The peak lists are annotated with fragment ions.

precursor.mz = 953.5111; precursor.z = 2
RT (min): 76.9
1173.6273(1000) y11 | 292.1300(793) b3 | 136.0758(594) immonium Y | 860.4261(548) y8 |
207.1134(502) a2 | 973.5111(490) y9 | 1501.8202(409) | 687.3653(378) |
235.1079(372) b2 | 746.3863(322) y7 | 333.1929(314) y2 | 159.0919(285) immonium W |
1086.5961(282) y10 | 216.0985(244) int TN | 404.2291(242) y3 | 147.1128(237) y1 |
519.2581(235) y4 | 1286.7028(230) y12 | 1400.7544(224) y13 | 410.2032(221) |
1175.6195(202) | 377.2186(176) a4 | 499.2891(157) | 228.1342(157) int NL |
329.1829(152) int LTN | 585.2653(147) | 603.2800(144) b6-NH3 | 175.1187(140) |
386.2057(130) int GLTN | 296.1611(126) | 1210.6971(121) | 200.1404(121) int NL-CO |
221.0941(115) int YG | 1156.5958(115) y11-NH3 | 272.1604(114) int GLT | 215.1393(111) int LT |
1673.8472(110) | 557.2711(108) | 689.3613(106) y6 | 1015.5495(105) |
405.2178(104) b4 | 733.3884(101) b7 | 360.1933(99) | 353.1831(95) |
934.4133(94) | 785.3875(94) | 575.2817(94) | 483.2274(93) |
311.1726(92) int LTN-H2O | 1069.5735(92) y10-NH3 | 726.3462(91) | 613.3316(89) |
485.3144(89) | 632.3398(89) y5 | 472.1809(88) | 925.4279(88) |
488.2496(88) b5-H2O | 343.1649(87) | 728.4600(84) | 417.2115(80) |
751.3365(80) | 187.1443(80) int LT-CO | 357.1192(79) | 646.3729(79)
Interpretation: AYGLTNLSLLNGGLDAWK - 0.99
Modifications: none; Calculated monoisotopic mass: 1904.9996 Da; Bonds covered: 16 of 17; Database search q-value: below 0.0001; Neutral mass: 1905.008 Da; Order not fixed by the main ion series: A1-Y2

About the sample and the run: Digestion protease: trypsin. Frag. method: HCD.